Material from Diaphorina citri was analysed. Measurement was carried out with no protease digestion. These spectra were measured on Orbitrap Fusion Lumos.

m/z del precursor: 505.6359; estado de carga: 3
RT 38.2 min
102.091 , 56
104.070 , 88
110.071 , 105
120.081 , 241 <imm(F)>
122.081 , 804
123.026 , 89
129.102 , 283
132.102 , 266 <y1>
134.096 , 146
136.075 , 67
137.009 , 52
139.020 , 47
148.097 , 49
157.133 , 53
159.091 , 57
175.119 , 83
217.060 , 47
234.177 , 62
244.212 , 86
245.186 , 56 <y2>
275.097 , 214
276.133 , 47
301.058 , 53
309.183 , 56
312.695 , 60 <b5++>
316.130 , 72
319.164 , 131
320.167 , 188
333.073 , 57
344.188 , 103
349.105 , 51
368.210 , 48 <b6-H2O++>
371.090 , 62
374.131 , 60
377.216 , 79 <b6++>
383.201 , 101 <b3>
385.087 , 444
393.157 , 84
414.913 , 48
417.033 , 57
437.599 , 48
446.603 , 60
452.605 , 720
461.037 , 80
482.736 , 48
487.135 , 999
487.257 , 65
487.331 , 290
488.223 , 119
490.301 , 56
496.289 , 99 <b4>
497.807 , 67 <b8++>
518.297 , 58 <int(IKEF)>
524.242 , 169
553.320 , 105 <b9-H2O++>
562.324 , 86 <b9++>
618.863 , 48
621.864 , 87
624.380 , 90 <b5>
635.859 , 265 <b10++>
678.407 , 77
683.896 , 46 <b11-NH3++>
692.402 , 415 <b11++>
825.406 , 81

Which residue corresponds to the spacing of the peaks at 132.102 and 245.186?
Observed 113.084, residue mass 113.084, matched to leucine or isoleucine (L/I).

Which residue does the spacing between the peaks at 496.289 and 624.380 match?
A difference of 128.091 is observed; it matches lysine (K), residue mass 128.095.

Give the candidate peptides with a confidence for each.
PREIKEIKEFLL
Confidence: confident, 99%

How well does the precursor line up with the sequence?
The deviation from the calculated m/z of 505.6362 is -0.6 ppm.